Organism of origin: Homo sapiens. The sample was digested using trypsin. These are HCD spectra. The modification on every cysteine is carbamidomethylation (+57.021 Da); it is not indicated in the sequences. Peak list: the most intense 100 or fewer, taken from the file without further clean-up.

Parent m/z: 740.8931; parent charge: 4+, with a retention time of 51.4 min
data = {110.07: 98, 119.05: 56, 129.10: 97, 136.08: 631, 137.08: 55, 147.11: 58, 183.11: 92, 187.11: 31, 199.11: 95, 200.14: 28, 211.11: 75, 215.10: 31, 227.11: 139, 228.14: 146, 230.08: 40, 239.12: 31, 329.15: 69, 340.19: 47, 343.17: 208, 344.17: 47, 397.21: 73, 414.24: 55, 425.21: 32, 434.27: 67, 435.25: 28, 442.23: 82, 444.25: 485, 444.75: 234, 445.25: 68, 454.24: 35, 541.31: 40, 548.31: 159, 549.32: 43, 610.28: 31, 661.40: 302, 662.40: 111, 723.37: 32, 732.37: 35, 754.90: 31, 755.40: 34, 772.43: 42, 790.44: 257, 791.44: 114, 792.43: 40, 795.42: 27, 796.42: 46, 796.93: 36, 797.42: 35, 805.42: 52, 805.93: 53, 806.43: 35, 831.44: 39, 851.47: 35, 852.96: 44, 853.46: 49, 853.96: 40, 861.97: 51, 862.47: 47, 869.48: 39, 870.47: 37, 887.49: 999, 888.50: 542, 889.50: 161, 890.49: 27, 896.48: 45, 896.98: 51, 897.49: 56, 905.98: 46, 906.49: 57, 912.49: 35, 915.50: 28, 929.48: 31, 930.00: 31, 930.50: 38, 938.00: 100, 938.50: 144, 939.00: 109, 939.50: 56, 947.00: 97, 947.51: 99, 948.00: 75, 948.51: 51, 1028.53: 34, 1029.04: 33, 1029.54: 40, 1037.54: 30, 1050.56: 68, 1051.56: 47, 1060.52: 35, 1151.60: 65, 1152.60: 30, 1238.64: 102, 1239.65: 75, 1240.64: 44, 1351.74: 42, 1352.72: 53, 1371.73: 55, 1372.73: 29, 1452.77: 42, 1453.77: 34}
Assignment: LNDVVKEM[+15.9949]DIVVHTLSTYPELNSSIK, 99%
Mods: oxidation on M8
Chemical formula: C130H214N32O44S
Theoretical neutral mass: 2959.5212 Da
Error: +7.4 ppm
Explained intensity: 84%
Organism: Homo sapiens
Measured neutral mass: 2959.543 Da
Order taken from the database: L1-N2, V5-V12, S23-I25
Peaks accounted for:
110.07 → imm. H
129.10 → y(1)-18
136.08 → imm. Y
137.08 → imm. Y M+1
147.11 → y(1)
187.11 → int. DV-28
199.11 → int. PE-28
200.14 → a(2)
211.11 → b(2)-17
215.10 → int. DV
227.11 → int. PE
228.14 → b(2)
230.08 → int. ND
239.12 → int. HT
329.15 → int. NDV
340.19 → int. PEL
343.17 → b(3)
344.17 → b(3) M+1
414.24 → a(4)
425.21 → b(4)-17
434.27 → y(4)
435.25 → y(8)-18^2
442.23 → b(4)
444.25 → y(8)^2
444.75 → y(8)^2 M+1
445.25 → y(8)^2 M+2
454.24 → int. PELN
548.31 → y(5)
549.32 → y(5) M+1
661.40 → y(6)
662.40 → y(6) M+1
754.90 → b(13)^2
755.40 → b(13)^2 M+1
772.43 → y(7)-18
790.44 → y(7)
791.44 → y(7) M+1
795.42 → y(14)^2
796.42 → b(14)-18^2
796.93 → b(14)-18^2 M+1
805.42 → b(14)^2
805.93 → b(14)^2 M+1
806.43 → b(14)^2 M+2
852.96 → b(15)-18^2
853.46 → b(15)-18^2 M+1
853.96 → b(15)-18^2 M+2
861.97 → b(15)^2
862.47 → b(15)^2 M+1
869.48 → y(8)-18
887.49 → y(8)
888.50 → y(8) M+1
889.50 → y(8) M+2
896.48 → b(16)-18^2
896.98 → b(16)-18^2 M+1
897.49 → b(16)-18^2 M+2
947.00 → b(17)-18^2
947.51 → b(17)-18^2 M+1
948.00 → b(17)-18^2 M+2
1028.53 → b(18)-18^2
1029.04 → b(18)-18^2 M+1
1029.54 → b(18)-18^2 M+2
1037.54 → b(18)^2
1050.56 → y(9)
1051.56 → y(9) M+1
1151.60 → y(10)
1152.60 → y(10) M+1
1238.64 → y(11)
1239.65 → y(11) M+1
1240.64 → y(11) M+2
1351.74 → y(12)
1371.73 → b(12)
1372.73 → b(12) M+1
1452.77 → y(13)
1453.77 → y(13) M+1